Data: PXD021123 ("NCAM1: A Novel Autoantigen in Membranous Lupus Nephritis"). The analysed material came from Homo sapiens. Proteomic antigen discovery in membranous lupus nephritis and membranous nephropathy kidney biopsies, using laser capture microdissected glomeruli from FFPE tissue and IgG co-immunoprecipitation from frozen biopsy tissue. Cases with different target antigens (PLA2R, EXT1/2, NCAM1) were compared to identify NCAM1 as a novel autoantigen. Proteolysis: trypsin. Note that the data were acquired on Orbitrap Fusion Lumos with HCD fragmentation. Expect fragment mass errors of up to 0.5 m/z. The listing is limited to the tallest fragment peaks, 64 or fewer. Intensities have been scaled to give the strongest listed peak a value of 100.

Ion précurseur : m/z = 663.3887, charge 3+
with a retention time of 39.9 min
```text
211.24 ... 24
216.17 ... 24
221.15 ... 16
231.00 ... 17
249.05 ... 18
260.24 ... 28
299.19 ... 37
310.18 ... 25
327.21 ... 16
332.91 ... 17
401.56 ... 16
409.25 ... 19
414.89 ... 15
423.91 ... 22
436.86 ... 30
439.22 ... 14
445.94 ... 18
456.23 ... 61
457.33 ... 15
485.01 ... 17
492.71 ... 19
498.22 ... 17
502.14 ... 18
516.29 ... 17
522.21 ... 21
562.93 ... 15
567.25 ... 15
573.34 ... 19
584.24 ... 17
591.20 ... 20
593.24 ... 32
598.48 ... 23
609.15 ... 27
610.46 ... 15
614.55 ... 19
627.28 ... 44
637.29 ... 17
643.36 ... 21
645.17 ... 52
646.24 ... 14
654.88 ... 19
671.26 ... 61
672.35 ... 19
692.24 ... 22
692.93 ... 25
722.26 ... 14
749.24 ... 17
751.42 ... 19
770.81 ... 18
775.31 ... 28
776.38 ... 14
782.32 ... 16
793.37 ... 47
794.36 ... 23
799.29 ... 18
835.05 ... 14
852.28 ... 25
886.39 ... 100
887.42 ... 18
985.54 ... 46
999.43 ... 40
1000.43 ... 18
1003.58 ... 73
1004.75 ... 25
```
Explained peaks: 260.24 y(2), 436.86 b(9)-H2O²⁺, 439.22 y(4)-NH3, 445.94 b(9)²⁺, 456.23 y(4), 457.33 y(4)+i, 502.14 b(10)²⁺, 522.21 b(5), 584.24 y(5), 593.24 b(6), 598.48 y(11)²⁺, 671.26 y(6), 672.35 y(6)+i, 692.24 b(7), 775.31 b(8)-H2O, 776.38 b(8)-H2O+i, 782.32 y(7)-NH3, 793.37 b(8), 794.36 b(8)+i, 799.29 y(7), 886.39 y(8), 887.42 y(8)+i, 985.54 y(9), 1003.58 b(10), 1004.75 b(10)+i
Ranking:
1) TAVIHAVTPLVSQSQPVLK | 99%
Modifications: none | Calculated mass: 1987.1466 Da | Protein's organism: Homo sapiens | Neutral mass: 1987.144 Da | Cleavage: one end was not made by the enzyme | Order taken from the database: T1-H5, P16-V17, L18-K19